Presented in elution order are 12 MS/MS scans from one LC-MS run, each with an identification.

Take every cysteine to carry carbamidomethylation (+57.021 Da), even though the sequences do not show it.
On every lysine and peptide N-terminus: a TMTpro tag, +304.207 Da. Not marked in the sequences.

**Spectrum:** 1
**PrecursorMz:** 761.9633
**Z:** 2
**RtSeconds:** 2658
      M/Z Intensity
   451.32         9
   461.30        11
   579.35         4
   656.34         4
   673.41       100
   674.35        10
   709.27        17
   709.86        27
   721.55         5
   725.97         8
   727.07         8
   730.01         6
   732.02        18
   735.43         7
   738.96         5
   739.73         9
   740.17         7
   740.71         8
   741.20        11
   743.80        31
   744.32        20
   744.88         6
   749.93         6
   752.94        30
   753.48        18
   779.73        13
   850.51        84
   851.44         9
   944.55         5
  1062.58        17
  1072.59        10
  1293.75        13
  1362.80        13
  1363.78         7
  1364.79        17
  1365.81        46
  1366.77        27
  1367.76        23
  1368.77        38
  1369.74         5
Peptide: RPDGTLQK
Assignment confidence: near certain, 98%
Not ruled out: none
Labelled peaks:
ion	m/z
y1	451.32
y2	579.35
y5	850.51
y7	1062.58
b1	461.30
b3	673.41
b6	944.55
b7	1072.59
b3-NH3	656.34
precursor-H2O++	752.94
b3 isotope	674.35
y5 isotope	851.44

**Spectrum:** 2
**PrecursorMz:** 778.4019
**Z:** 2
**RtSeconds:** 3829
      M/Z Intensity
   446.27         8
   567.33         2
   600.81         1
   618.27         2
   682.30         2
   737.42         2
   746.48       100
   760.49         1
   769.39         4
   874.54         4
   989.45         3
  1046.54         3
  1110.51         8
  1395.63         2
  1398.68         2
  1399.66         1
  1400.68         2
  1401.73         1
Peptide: M(ox)DDLSLDGTIR
Assignment confidence: very likely, 90%
Not ruled out: none
Labelled peaks:
ion	m/z
y4	446.27
y8	874.54
y9	989.45
b2	567.33
b3	682.30
b7	1110.51
precursor-H2O++	769.39

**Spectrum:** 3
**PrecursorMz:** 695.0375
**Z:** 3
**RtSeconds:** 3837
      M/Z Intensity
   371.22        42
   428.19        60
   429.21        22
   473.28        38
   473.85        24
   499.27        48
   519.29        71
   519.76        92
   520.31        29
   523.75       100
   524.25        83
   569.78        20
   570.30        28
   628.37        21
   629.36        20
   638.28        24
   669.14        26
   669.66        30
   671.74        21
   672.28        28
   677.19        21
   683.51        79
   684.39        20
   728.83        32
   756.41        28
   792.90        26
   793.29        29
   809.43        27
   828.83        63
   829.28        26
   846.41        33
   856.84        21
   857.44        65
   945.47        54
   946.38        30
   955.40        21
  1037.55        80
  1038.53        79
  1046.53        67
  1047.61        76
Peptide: GEPEEVTPQALEAGPVR
Assignment confidence: near certain, 99%
Not ruled out: none
Labelled peaks:
ion	m/z
y3	371.22
y4	428.19
y5	499.27
y6	628.37
y10	1037.55
y10++	519.76
y11++	569.78
b5	846.41
b6	945.47
b7	1046.53
b10++	672.28
b11++	728.83
b12++	793.29
b13++	828.83
b14++	856.84
b16++	955.40
b2-H2O or b6++	473.28
y4 isotope	429.21
b6 isotope	946.38

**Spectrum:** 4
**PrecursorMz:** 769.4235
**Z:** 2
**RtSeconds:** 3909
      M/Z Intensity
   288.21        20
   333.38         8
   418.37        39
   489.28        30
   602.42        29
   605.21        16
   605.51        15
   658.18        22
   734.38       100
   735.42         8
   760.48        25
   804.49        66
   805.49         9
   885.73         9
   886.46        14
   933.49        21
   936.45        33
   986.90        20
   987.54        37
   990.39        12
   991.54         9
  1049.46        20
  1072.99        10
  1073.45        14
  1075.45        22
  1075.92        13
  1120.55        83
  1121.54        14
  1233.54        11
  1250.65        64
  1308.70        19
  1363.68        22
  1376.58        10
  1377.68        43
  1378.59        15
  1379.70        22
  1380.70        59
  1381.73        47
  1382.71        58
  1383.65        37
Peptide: LAISDESTELR
Assignment confidence: near certain, 99%
Not ruled out: none
Labelled peaks:
ion	m/z
y2	288.21
y5	605.21
y6	734.38
y8	936.45
y9	1049.46
y10	1120.55
b1	418.37
b2	489.28
b3	602.42
b5	804.49
b6	933.49
b9	1250.65
b10	1363.68
precursor-H2O++	760.48
y6 isotope	735.42
b5 isotope	805.49

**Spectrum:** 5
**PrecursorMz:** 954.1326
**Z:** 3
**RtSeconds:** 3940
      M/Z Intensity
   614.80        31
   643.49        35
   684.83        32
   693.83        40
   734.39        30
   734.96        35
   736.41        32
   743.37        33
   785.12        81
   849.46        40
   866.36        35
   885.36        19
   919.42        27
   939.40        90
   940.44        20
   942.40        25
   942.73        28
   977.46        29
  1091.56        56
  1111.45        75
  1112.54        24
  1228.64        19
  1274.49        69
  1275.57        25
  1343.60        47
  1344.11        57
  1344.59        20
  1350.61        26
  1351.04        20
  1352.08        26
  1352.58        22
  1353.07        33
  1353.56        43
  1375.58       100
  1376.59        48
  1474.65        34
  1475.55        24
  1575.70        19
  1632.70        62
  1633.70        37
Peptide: TGCLLQNHGTVTYGDSLSQAYDR
Assignment confidence: near certain, 99%
Not ruled out: none
Labelled peaks:
ion	m/z
y8	939.40
y10	1111.45
y11	1274.49
y12	1375.58
y13	1474.65
y14	1575.70
y15	1632.70
y16++	885.36
y17++	942.73
b4	736.41
b5	849.46
b6	977.46
b7	1091.56
b8	1228.64
b8++	614.80
b9++	643.49
b10++	693.83
b11++	743.37
b22++	1344.11
b11-H2O++	734.39
b13-H2O++	866.36
y8 isotope	940.44
y10 isotope	1112.54
y11 isotope	1275.57
y12 isotope	1376.59
y13 isotope	1475.55
y15 isotope	1633.70

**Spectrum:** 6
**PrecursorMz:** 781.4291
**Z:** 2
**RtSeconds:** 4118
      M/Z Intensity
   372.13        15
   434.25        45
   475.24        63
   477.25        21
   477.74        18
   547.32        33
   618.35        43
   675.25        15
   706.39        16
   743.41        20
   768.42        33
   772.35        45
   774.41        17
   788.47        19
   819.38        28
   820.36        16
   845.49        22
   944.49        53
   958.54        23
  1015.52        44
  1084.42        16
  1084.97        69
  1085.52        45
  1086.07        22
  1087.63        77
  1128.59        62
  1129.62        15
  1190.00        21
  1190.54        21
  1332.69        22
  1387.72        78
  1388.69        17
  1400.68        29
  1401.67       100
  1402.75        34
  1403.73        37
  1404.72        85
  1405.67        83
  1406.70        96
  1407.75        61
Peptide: ELAGLGLEGQDR
Assignment confidence: near certain, 99%
Not ruled out: none
Labelled peaks:
ion	m/z
y4	475.24
y7	774.41
y9	944.49
y10	1015.52
y11	1128.59
b1	434.25
b2	547.32
b3	618.35
b4	675.25
b5	788.47
b6	845.49
b7	958.54
b8	1087.63
b11	1387.72
precursor-H2O++	772.35
y11 isotope	1129.62
b11 isotope	1388.69

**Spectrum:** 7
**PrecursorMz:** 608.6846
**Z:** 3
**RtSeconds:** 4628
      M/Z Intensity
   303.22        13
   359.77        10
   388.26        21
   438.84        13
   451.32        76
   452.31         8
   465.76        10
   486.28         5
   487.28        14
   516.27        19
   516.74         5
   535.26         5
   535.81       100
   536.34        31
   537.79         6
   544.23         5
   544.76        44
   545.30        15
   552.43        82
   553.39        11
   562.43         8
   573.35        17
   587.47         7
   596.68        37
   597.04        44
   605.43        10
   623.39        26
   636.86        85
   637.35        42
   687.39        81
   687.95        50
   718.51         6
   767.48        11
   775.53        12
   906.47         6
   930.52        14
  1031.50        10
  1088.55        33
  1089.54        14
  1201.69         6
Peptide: GIEYYTGLATK
Assignment confidence: near certain, 99%
Not ruled out: none
Labelled peaks:
ion	m/z
y1	451.32
y2	552.43
y3	623.39
b4	767.48
b5	930.52
b5++	465.76
b6	1031.50
b6++	516.27
b7	1088.55
b7++	544.76
b8	1201.69
b9++	636.86
b10++	687.39
y2-NH3	535.26
y3-H2O	605.43
y4-H2O	718.51
y5-H2O	775.53
y5-H2O++	388.26
y6-H2O++	438.84
b7-H2O++	535.81
y1 isotope	452.31
y2 isotope	553.39
b7 isotope	1089.54

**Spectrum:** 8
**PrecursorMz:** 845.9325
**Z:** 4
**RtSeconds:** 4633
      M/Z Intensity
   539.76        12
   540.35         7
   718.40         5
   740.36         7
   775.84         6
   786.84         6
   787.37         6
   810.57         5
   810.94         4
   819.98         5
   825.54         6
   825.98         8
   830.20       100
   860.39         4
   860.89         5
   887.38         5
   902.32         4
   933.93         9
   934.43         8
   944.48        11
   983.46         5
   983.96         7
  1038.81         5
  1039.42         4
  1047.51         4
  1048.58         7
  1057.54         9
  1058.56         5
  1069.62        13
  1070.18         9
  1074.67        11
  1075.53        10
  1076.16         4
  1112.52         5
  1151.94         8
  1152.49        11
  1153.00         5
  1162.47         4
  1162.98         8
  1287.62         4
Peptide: GNYTFGLTEQVM(ox)FHEIDQDKIDR
Assignment confidence: near certain, 99%
Not ruled out: none
Labelled peaks:
ion	m/z
y6++	539.76
y9++	718.40
y11++	860.39
y12++	933.93
y13++	983.46
y14++	1047.51
y16++	1162.98
b4	740.36
b5	887.38
b6	944.48
b7	1057.54
b9	1287.62
b17++	1152.49
b22+++	1069.62
b7 isotope	1058.56

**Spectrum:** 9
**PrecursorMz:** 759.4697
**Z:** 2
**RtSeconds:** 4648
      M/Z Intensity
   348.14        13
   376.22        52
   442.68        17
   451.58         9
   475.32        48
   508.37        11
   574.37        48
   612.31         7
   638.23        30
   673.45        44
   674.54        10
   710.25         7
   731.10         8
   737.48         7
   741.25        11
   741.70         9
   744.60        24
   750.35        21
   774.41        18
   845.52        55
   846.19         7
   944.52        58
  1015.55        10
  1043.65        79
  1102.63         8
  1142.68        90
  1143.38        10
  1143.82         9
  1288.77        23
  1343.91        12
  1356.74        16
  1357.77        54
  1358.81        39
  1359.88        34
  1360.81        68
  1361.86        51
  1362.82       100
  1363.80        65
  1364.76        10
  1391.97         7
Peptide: AVVVATGLSGLAR
Assignment confidence: near certain, 99%
Not ruled out: none
Labelled peaks:
ion	m/z
y8	774.41
y9	845.52
y10	944.52
y11	1043.65
y12	1142.68
b1	376.22
b2	475.32
b3	574.37
b5	744.60
b8	1015.55
b9	1102.63
b12	1343.91
a1	348.14
b4 or y7	673.45
precursor-H2O++	750.35

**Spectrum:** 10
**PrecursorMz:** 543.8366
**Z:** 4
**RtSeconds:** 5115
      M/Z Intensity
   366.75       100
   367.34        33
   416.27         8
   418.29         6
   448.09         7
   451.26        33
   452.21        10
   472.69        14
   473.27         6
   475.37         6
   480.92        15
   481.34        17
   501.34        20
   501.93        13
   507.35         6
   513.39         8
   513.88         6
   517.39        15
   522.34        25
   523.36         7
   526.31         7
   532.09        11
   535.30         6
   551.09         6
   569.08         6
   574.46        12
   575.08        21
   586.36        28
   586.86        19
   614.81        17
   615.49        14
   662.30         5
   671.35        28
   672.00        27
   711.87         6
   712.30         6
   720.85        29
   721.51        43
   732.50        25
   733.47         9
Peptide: LVGPSGEQVGIVPLAK
Assignment confidence: near certain, 99%
Not ruled out: none
Labelled peaks:
ion	m/z
y1	451.26
y2	522.34
y4	732.50
y4++	366.75
y5++	416.27
y7++	501.34
y8++	551.09
b1	418.29
b2	517.39
b3	574.46
b9++	586.36
b12++	720.85
b12-H2O++	711.87
b10++ or y9++	614.81
b4 or b11++	671.35
y1 isotope	452.21
y2 isotope	523.36
y4 isotope	733.47

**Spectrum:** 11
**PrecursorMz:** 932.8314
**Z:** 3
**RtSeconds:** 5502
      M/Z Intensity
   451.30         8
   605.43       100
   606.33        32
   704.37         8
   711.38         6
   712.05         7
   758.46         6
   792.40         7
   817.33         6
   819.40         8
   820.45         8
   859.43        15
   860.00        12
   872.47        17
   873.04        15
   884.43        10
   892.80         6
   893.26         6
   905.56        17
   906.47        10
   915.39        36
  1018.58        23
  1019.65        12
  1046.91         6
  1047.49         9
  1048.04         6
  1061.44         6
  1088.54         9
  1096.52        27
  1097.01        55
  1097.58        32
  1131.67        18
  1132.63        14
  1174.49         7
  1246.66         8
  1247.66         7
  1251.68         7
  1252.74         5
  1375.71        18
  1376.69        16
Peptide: GSDEVLLLDEPDNYLDVPGK
Assignment confidence: near certain, 99%
Not ruled out: none
Labelled peaks:
ion	m/z
y1	451.30
y3	605.43
y4	704.37
y5	819.40
y10++	711.38
y18++	1174.49
b5	792.40
b6	905.56
b7	1018.58
b8	1131.67
b9	1246.66
b10	1375.71
b16++	1047.49
b17++	1097.01
y3 isotope	606.33
b6 isotope	906.47
b7 isotope	1019.65
b8 isotope	1132.63
b9 isotope	1247.66
b10 isotope	1376.69

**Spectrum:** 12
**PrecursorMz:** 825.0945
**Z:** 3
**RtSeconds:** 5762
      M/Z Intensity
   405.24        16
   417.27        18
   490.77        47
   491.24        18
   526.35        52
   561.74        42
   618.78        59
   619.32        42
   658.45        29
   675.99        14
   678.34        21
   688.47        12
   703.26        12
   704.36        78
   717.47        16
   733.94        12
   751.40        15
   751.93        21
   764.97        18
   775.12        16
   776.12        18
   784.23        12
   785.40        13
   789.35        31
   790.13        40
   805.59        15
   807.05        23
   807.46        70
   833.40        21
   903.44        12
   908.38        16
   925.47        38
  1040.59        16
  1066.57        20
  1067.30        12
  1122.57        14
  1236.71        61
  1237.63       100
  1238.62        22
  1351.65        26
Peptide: WDQVM(ox)AADPVDPAVLADLAR
Assignment confidence: very likely, 90%
Not ruled out: none
Labelled peaks:
ion	m/z
y6	658.45
y9	925.47
y10	1040.59
y12	1236.71
y12++	618.78
y13	1351.65
b1	491.24
b4	833.40
b4++	417.27
b5++	490.77
b6++	526.35
b7	1122.57
b8	1237.63
b10++	717.47
b11++	775.12
b14++	908.38
b8 isotope	1238.62

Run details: Source organism: Streptomyces formicae. Peptides were generated by digestion with trypsin. These are CID spectra acquired on Orbitrap Eclipse. The fragment scans are low resolution (about ±0.5 m/z).